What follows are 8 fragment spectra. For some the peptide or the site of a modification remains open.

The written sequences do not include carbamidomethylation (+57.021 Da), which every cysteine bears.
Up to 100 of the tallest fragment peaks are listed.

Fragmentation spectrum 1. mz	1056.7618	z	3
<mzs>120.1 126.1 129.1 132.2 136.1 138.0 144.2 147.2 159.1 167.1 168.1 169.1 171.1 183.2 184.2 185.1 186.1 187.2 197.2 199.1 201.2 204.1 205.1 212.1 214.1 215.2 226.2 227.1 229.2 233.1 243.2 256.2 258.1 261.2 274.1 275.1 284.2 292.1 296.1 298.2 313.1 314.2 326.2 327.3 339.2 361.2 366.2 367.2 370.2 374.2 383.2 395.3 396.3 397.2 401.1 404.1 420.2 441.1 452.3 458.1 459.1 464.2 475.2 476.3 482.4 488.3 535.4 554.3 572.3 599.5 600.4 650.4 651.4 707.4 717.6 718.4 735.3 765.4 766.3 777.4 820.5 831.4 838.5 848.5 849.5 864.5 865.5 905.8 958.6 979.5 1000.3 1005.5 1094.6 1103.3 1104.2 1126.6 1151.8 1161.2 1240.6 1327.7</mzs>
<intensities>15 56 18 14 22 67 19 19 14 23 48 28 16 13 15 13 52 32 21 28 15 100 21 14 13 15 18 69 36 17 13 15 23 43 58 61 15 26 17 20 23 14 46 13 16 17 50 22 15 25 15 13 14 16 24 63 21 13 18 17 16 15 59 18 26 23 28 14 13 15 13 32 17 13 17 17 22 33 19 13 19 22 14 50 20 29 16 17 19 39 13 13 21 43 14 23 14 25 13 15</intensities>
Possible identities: {"NCEAPYIPEVSS[Phospho]PTDTSNFDVDDDCLK": "weak, 55%", "NCEAPYIPEVSSPT[Phospho]DTSNFDVDDDCLK": "very weak, 15%", "NCEAPYIPEVSSPTDT[Phospho]SNFDVDDDCLK": "very weak, 15%", "NCEAPYIPEVS[Phospho]SPTDTSNFDVDDDCLK": "very weak, 10%"}
Protein: Serine/threonine-protein kinase MRCK alpha (CDC42BPA, Q5VT25)
Explained peaks (top candidate): 147.2 y1; 420.2 y3; 535.4 y4; 650.4 y5; 765.4 y6; 383.2 y6²⁺; 864.5 y7; 979.5 y8; 1126.6 y9; 1240.6 y10; 1327.7 y11; 1161.2 y20²⁺; 275.1 b2; 404.1 b3; 475.2 b4; 572.3 b5; 735.3 b6; 848.5 b7; 258.1 b2-NH3; 554.3 b5-H2O; 831.4 b7-NH3; 707.4 a6; 820.5 a7; 120.1 imm(F); 136.1 imm(Y); 476.3 b4 isotope; 651.4 y5 isotope; 766.3 y6 isotope; 849.5 b7 isotope; 865.5 y7 isotope

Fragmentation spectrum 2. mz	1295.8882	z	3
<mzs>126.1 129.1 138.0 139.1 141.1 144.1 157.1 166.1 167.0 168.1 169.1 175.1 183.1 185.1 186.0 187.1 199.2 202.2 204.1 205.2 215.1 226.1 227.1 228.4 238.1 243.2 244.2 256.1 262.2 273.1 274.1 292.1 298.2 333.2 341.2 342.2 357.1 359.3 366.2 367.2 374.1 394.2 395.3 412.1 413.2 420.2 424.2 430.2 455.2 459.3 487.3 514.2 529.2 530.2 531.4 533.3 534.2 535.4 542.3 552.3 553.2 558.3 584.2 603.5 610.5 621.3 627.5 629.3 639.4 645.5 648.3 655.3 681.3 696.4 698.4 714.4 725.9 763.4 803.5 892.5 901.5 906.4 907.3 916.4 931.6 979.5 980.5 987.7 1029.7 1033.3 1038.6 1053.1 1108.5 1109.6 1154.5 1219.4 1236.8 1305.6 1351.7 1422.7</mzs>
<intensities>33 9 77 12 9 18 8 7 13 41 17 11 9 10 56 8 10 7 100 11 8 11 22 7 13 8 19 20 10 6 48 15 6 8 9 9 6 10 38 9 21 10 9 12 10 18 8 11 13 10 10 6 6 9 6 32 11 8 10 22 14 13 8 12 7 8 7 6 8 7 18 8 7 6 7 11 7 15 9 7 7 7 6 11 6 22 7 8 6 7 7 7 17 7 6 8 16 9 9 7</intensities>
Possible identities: {"SSSPAPEFLASS[Phospho]PPDNKSPDEATAADQESEDDLSASR": "weak, 40%", "SSSPAPEFLASSPPDNKS[Phospho]PDEATAADQESEDDLSASR": "very weak, 35%", "SSSPAPEFLAS[Phospho]SPPDNKSPDEATAADQESEDDLSASR": "very weak, 20%", "SSSPAPEFLASSPPDNKSPDEAT[Phospho]AADQESEDDLSASR": "very weak, 5%"}
Protein: FERM, ARHGEF and pleckstrin domain-containing protein 1 (FARP1, Q9Y4F1)
Explained peaks (top candidate): 333.2 y3; 420.2 y4; 533.3 y5; 648.3 y6; 763.4 y7; 892.5 y8; 979.5 y9; 1108.5 y10; 1351.7 y12; 1422.7 y13; 359.3 b4; 430.2 b5; 803.5 b8; 916.4 b9; 341.2 b4-H2O; 412.1 b5-H2O; 931.6 b18-H2O²⁺; 157.1 b2-H2O or y1-H2O; 175.1 b2 or y1; 244.2 b3-H2O or y2-H2O; 262.2 y2 or b3; 534.2 y5 isotope; 980.5 y9 isotope; 1109.6 y10 isotope

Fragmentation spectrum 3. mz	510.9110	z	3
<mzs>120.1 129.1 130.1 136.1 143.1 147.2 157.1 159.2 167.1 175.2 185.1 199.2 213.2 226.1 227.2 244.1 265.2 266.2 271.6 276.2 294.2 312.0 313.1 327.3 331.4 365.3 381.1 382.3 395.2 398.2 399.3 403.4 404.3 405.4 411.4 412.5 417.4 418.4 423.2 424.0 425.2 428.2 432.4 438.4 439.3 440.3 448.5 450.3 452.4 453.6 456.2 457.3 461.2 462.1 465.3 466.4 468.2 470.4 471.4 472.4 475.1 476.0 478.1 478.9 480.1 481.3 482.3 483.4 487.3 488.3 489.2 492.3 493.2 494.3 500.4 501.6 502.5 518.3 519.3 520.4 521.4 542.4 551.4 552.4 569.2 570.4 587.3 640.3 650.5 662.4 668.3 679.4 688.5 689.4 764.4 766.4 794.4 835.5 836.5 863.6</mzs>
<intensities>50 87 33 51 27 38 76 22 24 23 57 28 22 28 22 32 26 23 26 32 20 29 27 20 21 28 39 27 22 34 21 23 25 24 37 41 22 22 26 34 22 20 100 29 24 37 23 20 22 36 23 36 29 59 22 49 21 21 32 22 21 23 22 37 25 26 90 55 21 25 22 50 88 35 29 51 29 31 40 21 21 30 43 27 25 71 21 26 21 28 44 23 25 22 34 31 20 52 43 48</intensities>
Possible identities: {"SKDS[Phospho]GLPSQGLSFK": "weak, 50%", "S[Phospho]KDSGLPSQGLSFK": "weak, 50%"}
Protein: Disks large homolog 2 (DLG2, Q15700)
Explained peaks (top candidate): 147.2 y1; 294.2 y2; 551.4 y5; 679.4 y6; 766.4 y7; 863.6 y8; 432.4 y8²⁺; 668.3 b6; 519.3 b10²⁺; 129.1 y1-H2O; 662.4 y6-NH3; 457.3 b5-H3PO4; 470.4 b10-H3PO4²⁺; 640.3 a6; 276.2 y2-H2O or y5²⁺; 570.4 b6-H3PO4 or b12-H3PO4²⁺; 120.1 imm(F)

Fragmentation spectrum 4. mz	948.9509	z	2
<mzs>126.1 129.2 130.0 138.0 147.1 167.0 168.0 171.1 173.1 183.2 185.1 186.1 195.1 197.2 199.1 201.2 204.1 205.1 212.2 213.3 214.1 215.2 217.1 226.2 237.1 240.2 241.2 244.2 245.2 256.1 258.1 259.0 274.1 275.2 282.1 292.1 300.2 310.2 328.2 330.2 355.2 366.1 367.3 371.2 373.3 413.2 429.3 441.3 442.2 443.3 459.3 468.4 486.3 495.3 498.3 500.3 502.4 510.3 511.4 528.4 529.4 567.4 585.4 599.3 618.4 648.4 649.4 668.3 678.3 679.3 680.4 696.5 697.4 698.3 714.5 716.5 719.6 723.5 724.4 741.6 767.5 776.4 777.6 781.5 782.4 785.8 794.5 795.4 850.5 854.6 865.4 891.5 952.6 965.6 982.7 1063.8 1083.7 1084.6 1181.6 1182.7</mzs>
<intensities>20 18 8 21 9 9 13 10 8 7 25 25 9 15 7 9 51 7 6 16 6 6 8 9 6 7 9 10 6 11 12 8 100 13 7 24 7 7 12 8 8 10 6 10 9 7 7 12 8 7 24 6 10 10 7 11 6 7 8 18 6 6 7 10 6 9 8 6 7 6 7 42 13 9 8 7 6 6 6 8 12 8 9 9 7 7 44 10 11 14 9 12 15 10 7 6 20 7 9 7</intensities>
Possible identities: {"VLDTSSLTQSAPAS[Phospho]PTNK": "very strong, 98%"}
Modifications: phosphorylation on S14
Protein: Regulatory-associated protein of mTOR (RPTOR, Q8N122)
Order not shown by the fragments: V1-L2, S5-L7, T8-Q9, A13-S14, P15-N17
Explained peaks: 147.1 y1; 459.3 y4; 697.4 y6; 794.5 y7; 865.4 y8; 952.6 y9; 1181.6 y11; 213.3 b2; 328.2 b3; 429.3 b4; 716.5 b7; 129.2 y1-H2O; 244.2 y2-NH3; 528.4 y5-H3PO4; 599.3 y6-H3PO4; 680.4 y6-NH3; 696.5 y7-H3PO4; 767.5 y8-H3PO4; 854.6 y9-H3PO4; 982.7 y10-H3PO4; 1083.7 y11-H3PO4; 498.3 b5-H2O; 585.4 b6-H2O; 300.2 a3; 776.4 y7-H2O or y15-H2O²⁺; 529.4 y5-H3PO4 isotope; 795.4 y7 isotope; 1084.6 y11-H3PO4 isotope

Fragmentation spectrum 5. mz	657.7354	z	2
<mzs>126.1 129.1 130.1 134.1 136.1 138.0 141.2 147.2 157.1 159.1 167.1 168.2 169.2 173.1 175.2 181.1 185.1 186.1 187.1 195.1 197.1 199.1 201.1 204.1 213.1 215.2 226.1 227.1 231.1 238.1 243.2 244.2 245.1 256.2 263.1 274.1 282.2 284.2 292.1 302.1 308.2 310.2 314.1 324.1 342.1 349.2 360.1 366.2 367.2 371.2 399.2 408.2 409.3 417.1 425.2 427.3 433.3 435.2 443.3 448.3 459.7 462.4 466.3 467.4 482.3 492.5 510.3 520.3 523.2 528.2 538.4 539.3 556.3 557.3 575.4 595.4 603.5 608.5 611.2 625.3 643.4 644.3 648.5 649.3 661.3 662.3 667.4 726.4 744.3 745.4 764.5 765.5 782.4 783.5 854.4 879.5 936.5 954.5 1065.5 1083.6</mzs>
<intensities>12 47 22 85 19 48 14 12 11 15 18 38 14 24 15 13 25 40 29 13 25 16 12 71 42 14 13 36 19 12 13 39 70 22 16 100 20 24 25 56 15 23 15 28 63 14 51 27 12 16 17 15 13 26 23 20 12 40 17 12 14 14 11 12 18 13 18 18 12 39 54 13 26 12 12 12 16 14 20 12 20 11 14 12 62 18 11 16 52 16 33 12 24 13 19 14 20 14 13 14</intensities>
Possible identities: {"ETEIT[Phospho]PEDGED": "very strong, 99%"}
Modifications: phosphorylation on T5
Protein: Band 4.1-like protein 3 (EPB41L3, Q9Y2J2)
Order not shown by the fragments: E1-T2, I4-T5, P6-E7, D8-G9
Explained peaks: 134.1 y1; 263.1 y2; 435.2 y4; 661.3 y6; 231.1 b2; 360.1 b3; 744.3 y7-H3PO4; 213.1 b2-H2O; 342.1 b3-H2O; 556.3 b5-H3PO4; 782.4 b7-H3PO4; 954.5 b9-H3PO4; 1083.6 b10-H3PO4; 557.3 b5-H3PO4 isotope; 662.3 y6 isotope; 745.4 y7-H3PO4 isotope; 783.5 b7-H3PO4 isotope

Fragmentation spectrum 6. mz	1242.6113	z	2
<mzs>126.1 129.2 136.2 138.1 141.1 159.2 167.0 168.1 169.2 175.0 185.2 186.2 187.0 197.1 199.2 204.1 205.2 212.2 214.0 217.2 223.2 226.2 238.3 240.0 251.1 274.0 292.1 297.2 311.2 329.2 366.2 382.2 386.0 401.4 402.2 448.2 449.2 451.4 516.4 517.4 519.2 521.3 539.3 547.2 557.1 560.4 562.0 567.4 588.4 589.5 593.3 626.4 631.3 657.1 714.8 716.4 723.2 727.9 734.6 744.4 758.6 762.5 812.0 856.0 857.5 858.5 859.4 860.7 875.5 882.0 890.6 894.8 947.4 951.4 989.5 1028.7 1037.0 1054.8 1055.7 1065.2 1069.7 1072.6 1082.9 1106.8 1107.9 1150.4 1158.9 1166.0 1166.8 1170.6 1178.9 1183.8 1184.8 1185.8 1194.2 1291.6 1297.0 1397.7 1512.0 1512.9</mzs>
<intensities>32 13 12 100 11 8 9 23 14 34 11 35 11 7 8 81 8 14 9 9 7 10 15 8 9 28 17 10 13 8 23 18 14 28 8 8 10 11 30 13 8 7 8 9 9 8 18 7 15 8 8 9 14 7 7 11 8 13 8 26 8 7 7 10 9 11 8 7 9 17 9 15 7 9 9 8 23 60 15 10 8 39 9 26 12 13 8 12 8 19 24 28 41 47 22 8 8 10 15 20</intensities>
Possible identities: {"S[Phospho]SSAPNVHINTIEPVNIDDLIR": "strong, 90%", "SSS[Phospho]APNVHINTIEPVNIDDLIR": "very weak, 5%"}
Modifications: phosphorylation on S1
Protein: Serine/threonine-protein kinase B-raf (BRAF, P15056)
Order not shown by the fragments: S1-V7, H8-I9, P14-V15
Explained peaks (top candidate): 175.0 y1; 401.4 y3; 516.4 y4; 631.3 y5; 744.4 y6; 858.5 y7; 1054.8 y9; 1183.8 y10; 1297.0 y11; 1397.7 y12; 1512.0 y13; 723.2 b7; 762.5 b8-H3PO4; 875.5 b9-H3PO4; 989.5 b10-H3PO4; 1170.6 b11-H2O; 1106.8 b21-H3PO4²⁺ or y20-H2O²⁺; 402.2 y3 isotope; 517.4 y4 isotope; 1055.7 y9 isotope

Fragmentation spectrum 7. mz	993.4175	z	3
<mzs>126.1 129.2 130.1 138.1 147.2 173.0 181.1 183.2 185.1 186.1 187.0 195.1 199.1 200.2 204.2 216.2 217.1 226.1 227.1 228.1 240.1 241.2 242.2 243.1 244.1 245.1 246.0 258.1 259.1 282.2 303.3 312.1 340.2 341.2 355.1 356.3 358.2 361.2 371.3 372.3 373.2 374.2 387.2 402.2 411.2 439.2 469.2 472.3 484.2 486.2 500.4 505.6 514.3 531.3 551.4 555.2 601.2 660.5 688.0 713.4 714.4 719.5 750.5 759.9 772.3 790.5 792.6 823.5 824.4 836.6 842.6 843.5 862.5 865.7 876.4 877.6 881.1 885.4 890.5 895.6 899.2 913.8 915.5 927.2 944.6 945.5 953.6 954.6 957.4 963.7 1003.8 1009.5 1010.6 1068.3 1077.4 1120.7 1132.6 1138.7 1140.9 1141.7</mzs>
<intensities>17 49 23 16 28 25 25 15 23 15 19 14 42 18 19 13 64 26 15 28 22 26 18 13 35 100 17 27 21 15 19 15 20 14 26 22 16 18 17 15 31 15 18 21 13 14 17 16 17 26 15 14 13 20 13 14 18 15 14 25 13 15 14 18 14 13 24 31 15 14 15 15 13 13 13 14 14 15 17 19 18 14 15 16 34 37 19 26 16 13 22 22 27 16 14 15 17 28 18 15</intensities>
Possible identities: {"DELNEELIQEESS[Phospho]EDEGEYEEVRK": "weak, 55%", "DELNEELIQEES[Phospho]SEDEGEYEEVRK": "weak, 45%"}
Protein: Ribosome quality control complex subunit NEMF (NEMF, O60524)
Explained peaks (top candidate): 147.2 y1; 303.3 y2; 402.2 y3; 531.3 y4; 660.5 y5; 823.5 y6; 1009.5 y8; 1138.7 y9; 245.1 b2; 358.2 b3; 472.3 b4; 601.2 b5; 129.2 y1-H2O; 340.2 b3-H2O; 217.1 a2; 824.4 y6 isotope

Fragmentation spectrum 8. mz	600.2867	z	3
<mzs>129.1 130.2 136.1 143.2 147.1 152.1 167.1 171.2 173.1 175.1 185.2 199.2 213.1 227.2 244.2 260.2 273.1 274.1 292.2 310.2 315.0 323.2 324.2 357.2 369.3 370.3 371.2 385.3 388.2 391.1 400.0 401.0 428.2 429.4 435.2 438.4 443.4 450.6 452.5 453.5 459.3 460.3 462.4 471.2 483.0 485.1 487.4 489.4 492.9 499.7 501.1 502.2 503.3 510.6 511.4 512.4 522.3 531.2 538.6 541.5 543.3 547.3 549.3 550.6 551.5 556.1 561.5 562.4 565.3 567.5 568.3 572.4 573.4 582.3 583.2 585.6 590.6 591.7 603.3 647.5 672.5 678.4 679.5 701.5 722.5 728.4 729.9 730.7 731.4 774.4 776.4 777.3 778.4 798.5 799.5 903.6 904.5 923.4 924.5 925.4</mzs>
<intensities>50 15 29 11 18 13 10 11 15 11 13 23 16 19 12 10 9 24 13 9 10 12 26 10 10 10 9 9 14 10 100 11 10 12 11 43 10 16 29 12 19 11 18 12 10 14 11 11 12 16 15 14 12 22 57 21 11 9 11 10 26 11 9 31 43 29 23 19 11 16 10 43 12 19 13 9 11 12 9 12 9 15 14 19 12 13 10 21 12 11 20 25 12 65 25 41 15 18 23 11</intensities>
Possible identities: {"KVSSSS[Phospho]ESEPELAQLK": "weak, 45%", "KVSSSSES[Phospho]EPELAQLK": "very weak, 30%", "KVSSS[Phospho]SESEPELAQLK": "very weak, 10%", "KVSS[Phospho]SSESEPELAQLK": "very weak, 10%"}
Protein: Ankyrin-2 (ANK2, Q01484)
Explained peaks (top candidate): 147.1 y1; 260.2 y2; 388.2 y3; 459.3 y4; 572.4 y5; 701.5 y6; 798.5 y7; 400.0 y7²⁺; 129.1 y1-H2O; 573.4 y5 isotope; 799.5 y7 isotope

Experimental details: The sample comes from Homo sapiens. Measured on Orbitrap Fusion Lumos. Fragment m/z values are accurate only to about 0.5.